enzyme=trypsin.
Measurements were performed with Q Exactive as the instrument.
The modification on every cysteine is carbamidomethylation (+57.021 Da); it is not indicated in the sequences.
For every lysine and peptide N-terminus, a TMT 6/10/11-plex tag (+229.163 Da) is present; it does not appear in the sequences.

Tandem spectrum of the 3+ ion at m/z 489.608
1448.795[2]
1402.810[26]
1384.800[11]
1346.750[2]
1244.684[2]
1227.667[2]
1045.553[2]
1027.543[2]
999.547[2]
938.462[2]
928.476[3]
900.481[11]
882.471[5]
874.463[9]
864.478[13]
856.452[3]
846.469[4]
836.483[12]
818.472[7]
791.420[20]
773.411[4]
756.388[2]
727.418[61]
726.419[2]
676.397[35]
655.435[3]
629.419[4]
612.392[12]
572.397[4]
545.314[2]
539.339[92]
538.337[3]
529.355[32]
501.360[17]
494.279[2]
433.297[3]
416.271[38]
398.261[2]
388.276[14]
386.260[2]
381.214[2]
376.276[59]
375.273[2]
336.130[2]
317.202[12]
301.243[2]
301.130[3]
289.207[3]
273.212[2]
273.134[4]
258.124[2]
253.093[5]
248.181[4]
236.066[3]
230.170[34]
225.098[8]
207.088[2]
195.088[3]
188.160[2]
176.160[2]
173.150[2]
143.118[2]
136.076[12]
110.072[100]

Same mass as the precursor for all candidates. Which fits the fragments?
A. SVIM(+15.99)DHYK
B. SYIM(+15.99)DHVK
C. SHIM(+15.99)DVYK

The answer is SVIM(+15.99)DHYK, option A.

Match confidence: confident
Assignments:
376.276  y1 +K
539.339  y2 +Y
938.462  y5 +M(+15.99)DH
317.202  b1 +S
416.271  b2 +V
529.355  b3 +I
676.397  b4 +M(+15.99)
791.420  b5 +D
928.476  b6 +H
874.463  y5-CH4SO
398.261  b2-H2O
612.392  b4-CH4SO
727.418  b5-CH4SO
773.411  b5-H2O
864.478  b6-CH4SO
1027.543  b7-CH4SO
289.207  a1
388.276  a2
501.360  a3
900.481  a6
225.098  int DH-CO
253.093  int DH
273.134  int HY-CO
301.130  int HY
110.072  imm H
136.076  imm Y
230.170  intact tag